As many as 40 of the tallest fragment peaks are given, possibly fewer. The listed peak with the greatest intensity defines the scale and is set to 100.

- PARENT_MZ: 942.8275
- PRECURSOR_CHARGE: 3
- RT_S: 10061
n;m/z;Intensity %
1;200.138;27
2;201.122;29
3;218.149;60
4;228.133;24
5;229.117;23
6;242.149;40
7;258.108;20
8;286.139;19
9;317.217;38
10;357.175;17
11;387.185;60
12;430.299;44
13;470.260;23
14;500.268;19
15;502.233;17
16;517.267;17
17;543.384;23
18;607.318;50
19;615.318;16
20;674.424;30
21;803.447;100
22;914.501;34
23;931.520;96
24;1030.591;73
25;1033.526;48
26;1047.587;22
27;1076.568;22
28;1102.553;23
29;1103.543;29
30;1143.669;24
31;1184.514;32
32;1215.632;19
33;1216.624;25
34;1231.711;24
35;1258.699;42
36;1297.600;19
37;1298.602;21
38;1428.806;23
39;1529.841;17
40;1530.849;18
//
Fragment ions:
m/z 218.149: y2 +AK
m/z 317.217: y3 +V
m/z 430.299: y4 +L
m/z 543.384: y5 +I
m/z 674.424: y6 +M
m/z 931.520: y8 +QE
m/z 1030.591: y9 +V
m/z 1143.669: y10 +L
m/z 1258.699: y11 +D
m/z 1428.806: y13 +GL
m/z 1529.841: y14 +T
m/z 242.149: b2 +LQ
m/z 470.260: b4 +VE
m/z 607.318: b5 +H
m/z 1033.526: b9
m/z 517.267: b9++
m/z 1184.514: b10 +C[Trioxidation]
m/z 1297.600: b11 +I
m/z 200.138: y2-H2O
m/z 201.122: y2-NH3
m/z 914.501: y8-NH3
m/z 228.133: internal-QV
m/z 229.117: internal-VE
m/z 258.108: internal-QE
m/z 286.139: internal-GLD
m/z 357.175: internal-QVE
m/z 387.185: internal-TGLD
m/z 502.233: internal-QEMI
m/z 1298.602: b11 isotope
m/z 1530.849: y14 isotope
Sequence: LQVEHPVTEC[Trioxidation]ITGLDLVQEMILVAK
Chance of being right: 0.90
Monoisotopic mass: 2825.4555 Da
Precursor error: +1.8 ppm
Bond coverage: 16 of 24
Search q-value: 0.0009
From protein: Propionyl-CoA carboxylase alpha chain, mitochondrial (Pcca, Q91ZA3)
Location: 350-374
Organism: Mus musculus
Observed mass: 2825.461 Da
Stretches of unproven order: L1-Q2, V3-E4, P6-E9, G13-L14, Q18-E19, A24-K25

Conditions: The sample derives from Mus musculus. Sample conditions: treatment: proximity labeling with Lamp1 bait. For digestion, trypsin was used. The instrument in this experiment was Q Exactive; ions were fragmented by HCD.